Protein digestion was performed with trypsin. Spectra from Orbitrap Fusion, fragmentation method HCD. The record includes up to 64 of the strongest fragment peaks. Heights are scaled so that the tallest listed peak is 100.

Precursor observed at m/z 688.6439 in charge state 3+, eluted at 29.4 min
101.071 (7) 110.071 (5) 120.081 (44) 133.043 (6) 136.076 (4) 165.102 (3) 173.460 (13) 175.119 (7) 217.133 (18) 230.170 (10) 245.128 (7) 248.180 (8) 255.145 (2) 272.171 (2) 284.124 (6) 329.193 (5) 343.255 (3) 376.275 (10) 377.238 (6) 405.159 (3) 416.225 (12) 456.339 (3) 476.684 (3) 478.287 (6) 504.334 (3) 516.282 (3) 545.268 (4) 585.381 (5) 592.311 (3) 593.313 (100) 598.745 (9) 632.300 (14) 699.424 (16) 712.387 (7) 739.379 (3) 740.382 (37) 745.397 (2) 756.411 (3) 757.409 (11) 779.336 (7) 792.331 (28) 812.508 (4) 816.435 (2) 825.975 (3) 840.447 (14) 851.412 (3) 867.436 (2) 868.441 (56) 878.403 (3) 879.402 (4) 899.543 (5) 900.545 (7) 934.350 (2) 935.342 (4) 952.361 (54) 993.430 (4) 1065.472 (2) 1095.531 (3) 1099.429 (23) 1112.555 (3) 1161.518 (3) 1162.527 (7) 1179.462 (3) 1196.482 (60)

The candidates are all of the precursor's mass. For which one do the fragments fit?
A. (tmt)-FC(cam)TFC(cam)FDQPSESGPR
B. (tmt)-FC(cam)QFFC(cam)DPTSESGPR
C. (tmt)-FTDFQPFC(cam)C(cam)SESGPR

Candidate C, (tmt)-FTDFQPFC(cam)C(cam)SESGPR.

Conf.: 99%
Fragment assignments: [(175.119, "y1"), (272.171, "y2"), (329.193, "y3"), (165.102, "y3(2+)"), (416.225, "y4"), (545.268, "y5"), (632.300, "y6"), (792.331, "y7"), (952.361, "y8"), (476.684, "y8(2+)"), (1099.429, "y9"), (1196.482, "y10"), (598.745, "y10(2+)"), (377.238, "b1"), (478.287, "b2"), (593.313, "b3"), (740.382, "b4"), (868.441, "b5"), (1112.555, "b7"), (255.145, "y2-17"), (934.350, "y8-18"), (935.342, "y8-17"), (1179.462, "y10-17"), (851.412, "b5-17"), (1095.531, "b7-17"), (712.387, "a4"), (840.447, "a5"), (217.133, "int(PF-28)"), (245.128, "int(PF)"), (405.159, "int(PFC(cam))"), (101.071, "imm(Q)"), (120.081, "imm(F)"), (133.043, "imm(C(cam))"), (230.170, "intact tag")]